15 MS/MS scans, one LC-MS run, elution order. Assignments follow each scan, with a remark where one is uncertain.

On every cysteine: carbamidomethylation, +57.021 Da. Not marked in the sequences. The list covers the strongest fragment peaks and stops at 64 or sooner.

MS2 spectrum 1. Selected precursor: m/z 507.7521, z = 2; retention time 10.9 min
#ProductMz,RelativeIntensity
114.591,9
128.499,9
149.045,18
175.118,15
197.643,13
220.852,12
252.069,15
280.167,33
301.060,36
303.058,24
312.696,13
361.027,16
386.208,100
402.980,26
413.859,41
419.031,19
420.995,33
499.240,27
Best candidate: unassigned

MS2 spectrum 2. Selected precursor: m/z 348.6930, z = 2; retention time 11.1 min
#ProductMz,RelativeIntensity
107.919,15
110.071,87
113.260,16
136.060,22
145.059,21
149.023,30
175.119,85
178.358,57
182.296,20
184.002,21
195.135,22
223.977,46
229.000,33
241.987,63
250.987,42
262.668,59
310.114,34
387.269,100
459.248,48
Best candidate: unidentified

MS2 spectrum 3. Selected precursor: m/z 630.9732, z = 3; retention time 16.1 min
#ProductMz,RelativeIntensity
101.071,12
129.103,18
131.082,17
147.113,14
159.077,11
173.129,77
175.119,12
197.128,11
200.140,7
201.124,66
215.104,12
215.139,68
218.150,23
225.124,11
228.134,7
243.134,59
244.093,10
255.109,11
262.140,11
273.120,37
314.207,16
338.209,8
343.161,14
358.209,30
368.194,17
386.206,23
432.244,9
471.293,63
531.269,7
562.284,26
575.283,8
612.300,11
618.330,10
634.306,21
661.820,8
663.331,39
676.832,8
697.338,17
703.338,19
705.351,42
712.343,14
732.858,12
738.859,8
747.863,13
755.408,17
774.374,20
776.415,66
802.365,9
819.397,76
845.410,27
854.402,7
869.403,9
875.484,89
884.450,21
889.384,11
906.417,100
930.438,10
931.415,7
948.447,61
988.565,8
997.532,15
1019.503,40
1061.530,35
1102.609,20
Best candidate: not identified
A peptide near this m/z would explain some peaks: SAGGIVLTGSAAEK, 2+, precursor 630.84. Ions: y1 147.113, b2 159.077, b4 273.120, b5 386.206, y6 562.284, y7 663.331, y8 776.415, y9 875.484, y10 988.565, y12 1102.609

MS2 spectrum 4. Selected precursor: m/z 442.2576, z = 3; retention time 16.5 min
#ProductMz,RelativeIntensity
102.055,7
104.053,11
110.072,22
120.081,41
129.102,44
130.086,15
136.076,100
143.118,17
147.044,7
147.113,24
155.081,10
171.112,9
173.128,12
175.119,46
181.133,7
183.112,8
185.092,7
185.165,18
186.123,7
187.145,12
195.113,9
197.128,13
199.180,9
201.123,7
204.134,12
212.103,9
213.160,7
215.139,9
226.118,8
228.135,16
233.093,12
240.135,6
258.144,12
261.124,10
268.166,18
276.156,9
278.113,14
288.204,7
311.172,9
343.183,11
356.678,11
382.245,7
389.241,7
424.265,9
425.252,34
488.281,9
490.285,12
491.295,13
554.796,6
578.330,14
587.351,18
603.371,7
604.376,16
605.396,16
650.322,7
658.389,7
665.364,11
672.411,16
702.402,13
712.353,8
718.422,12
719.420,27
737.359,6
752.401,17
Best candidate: no confident match

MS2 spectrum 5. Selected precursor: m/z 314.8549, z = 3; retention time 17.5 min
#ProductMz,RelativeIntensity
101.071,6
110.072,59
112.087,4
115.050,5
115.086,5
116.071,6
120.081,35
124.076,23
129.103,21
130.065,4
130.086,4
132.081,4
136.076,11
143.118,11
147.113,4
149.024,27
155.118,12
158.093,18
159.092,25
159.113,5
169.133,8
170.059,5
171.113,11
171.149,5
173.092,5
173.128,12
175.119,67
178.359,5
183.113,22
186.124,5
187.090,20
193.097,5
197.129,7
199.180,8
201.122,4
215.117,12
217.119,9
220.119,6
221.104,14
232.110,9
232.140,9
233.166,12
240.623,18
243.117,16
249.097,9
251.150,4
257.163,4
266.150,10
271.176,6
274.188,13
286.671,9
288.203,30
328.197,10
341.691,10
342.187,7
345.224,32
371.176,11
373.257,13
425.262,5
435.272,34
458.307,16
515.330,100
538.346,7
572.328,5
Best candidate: IAGYLHLR - 0.65
Annotated peaks:
ion	m/z
immonium H	110.072
immonium R-NH3	112.087
immonium Y	136.076
y1-NH3	158.093
y1	175.119
y2-NH3	271.176
y2	288.203
y3	425.262
y4	538.346

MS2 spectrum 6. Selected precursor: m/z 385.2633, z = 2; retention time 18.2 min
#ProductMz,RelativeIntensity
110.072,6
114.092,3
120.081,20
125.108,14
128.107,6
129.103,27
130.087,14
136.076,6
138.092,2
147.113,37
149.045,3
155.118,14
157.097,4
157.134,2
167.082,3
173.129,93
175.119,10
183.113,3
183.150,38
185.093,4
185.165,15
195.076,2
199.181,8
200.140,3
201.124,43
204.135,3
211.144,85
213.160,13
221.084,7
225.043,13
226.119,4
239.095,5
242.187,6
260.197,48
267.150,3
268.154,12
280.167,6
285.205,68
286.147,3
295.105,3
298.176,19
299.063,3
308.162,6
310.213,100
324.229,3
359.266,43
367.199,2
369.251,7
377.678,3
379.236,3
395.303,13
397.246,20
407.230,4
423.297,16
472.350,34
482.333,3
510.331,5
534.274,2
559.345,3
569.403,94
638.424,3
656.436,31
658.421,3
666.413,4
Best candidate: LSPLVIK - 0.90; ISPLVLK - 0.05
Molecular formula: C37H68N8O9
Annotated peaks under the best match:
ion	m/z
y1-H2O	129.103
y1-NH3	130.087
y1	147.113
SP-CO internal	157.097
SP-H2O internal	167.082
a2	173.129
b2-H2O	183.113
PL-CO internal	183.150
SP internal	185.093
LV-CO internal	185.165
b2	201.124
PL internal	211.144
LV internal	213.160
y2-H2O	242.187
y2	260.197
b3-H2O	280.167
y5 2+	285.205
b3	298.176
PLV internal	310.213
y3	359.266
SPLV internal	397.246
PLVI internal	423.297
y4	472.350
a5	482.333
b5	510.331
y5	569.403
y6-H2O	638.424
y6	656.436

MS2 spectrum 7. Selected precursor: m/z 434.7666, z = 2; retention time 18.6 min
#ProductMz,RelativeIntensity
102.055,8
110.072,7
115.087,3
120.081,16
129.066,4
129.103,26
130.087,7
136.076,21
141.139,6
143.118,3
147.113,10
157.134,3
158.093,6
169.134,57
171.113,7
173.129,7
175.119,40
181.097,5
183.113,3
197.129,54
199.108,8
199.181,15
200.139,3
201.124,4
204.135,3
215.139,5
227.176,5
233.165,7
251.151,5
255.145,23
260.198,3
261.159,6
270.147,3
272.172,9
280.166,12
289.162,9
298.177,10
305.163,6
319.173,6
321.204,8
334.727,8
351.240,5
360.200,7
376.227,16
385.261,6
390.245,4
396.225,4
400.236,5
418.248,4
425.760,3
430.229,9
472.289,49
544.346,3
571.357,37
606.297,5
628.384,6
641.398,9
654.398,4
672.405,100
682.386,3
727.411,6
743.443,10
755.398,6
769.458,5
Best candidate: none found

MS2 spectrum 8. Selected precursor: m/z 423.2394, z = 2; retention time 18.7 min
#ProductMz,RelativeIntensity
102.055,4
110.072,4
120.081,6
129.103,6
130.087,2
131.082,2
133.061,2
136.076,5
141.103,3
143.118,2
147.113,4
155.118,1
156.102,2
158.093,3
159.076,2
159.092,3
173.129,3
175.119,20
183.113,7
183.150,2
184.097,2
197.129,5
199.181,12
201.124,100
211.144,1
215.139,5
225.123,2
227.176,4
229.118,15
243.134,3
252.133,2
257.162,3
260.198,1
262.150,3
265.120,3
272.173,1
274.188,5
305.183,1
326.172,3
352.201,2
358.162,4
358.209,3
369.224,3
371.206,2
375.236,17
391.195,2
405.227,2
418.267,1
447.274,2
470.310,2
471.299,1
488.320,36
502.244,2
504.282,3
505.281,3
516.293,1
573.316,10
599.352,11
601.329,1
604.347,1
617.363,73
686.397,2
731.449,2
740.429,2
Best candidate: none found

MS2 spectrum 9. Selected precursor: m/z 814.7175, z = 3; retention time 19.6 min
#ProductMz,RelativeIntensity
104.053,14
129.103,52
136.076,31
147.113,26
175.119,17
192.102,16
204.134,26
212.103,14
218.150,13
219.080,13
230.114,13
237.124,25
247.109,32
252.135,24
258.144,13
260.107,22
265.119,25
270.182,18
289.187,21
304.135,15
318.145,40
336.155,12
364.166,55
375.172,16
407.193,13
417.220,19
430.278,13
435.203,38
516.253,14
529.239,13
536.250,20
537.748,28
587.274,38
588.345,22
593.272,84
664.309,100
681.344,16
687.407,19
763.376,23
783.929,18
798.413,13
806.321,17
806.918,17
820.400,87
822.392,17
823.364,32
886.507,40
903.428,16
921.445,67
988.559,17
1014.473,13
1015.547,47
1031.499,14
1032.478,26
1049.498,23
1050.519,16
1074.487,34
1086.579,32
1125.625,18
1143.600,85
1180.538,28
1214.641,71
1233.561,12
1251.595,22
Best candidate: no confident match

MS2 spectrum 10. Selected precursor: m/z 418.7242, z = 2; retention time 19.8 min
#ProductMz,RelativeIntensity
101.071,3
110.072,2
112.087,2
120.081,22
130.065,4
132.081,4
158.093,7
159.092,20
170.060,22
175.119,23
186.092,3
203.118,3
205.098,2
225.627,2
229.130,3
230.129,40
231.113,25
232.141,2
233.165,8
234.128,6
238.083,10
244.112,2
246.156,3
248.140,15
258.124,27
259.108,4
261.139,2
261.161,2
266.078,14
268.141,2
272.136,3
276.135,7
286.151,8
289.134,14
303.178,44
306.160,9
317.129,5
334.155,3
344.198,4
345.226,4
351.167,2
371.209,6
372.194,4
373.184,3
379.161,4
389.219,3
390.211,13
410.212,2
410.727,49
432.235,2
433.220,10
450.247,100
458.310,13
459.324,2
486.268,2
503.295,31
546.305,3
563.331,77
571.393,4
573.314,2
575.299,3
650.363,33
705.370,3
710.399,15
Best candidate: no confident match

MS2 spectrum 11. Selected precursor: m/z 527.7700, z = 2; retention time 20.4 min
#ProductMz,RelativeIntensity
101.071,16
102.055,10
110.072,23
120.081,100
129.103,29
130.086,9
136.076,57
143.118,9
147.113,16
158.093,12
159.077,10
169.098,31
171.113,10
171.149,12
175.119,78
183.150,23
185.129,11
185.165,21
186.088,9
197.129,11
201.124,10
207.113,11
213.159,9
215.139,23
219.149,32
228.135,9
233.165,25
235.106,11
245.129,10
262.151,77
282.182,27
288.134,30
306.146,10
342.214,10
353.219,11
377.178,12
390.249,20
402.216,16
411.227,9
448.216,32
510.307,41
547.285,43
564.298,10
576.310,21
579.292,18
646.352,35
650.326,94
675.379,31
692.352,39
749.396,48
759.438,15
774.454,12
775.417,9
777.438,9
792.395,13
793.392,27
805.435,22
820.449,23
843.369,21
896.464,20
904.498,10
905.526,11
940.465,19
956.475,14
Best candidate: ASFVAQFER - 0.90
Molecular formula: C48H71N13O14
Annotated peaks:
ion	m/z
immonium Q	101.071
immonium E	102.055
immonium F	120.081
y1-NH3	158.093
b2	159.077
y1	175.119
b3-H2O	288.134
b3	306.146
y4	579.292
y5	650.326
y6	749.396
y7	896.464
Probably co-isolated: KRPFYQIVVADSR, 3+, precursor 526.96. Ions: y2 262.151, y3 377.178, y4 448.216, y5 547.285, y6 646.352, y7 759.438, b6 820.449

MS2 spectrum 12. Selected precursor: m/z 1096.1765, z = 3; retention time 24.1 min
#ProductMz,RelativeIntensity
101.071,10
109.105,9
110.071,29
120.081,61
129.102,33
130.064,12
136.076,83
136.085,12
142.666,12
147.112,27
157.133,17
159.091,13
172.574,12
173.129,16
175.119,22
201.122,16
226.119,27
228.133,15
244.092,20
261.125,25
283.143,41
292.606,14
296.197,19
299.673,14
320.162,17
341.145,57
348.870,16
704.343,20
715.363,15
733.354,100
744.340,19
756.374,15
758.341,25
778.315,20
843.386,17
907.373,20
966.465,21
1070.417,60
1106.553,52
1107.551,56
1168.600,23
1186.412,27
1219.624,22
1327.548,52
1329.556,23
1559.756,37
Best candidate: no confident match

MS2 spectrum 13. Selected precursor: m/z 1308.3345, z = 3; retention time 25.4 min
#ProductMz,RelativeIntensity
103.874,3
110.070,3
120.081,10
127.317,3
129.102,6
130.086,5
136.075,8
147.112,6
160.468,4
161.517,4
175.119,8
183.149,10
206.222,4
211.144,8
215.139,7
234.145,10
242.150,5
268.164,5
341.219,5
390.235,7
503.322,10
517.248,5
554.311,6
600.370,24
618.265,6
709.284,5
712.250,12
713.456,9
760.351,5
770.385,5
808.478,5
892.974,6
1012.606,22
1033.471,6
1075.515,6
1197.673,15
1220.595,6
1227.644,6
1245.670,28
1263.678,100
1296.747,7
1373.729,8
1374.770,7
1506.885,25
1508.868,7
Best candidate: no confident match

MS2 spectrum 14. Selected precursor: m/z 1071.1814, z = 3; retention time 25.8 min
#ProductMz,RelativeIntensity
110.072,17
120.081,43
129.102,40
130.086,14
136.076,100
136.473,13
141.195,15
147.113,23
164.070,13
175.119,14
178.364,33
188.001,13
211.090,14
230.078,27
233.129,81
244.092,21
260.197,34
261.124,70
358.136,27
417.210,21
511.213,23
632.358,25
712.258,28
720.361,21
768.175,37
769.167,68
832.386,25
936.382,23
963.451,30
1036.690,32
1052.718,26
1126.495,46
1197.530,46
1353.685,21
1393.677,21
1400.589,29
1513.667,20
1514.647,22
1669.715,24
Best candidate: no reliable match

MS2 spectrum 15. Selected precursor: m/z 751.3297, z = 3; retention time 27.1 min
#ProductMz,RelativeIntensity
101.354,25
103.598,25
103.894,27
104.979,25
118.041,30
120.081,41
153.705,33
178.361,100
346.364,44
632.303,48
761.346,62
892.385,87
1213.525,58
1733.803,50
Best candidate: LGEVHDGASTMDFMEQEAER - 0.60
Annotated peaks:
ion	m/z
immonium F	120.081
y5	632.303
y6	761.346
y7	892.385
b12	1213.525

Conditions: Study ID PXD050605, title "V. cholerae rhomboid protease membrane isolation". Origin (species): Vibrio cholerae O1 biovar El Tor str. N16961. Cells lysed by French Press, membranes pelleted by ultracentrifugation, SDS-PAGE gel cut into 10 bands, in-gel trypsin digestion, nanoLC-MS/MS on Orbitrap Fusion Lumos, data-dependent acquisition. Conditions of this sample: strain: N16961; material: membrane fraction; fraction: gel band 10. Proteolysis: trypsin. The instrument in this experiment was Orbitrap Fusion Lumos.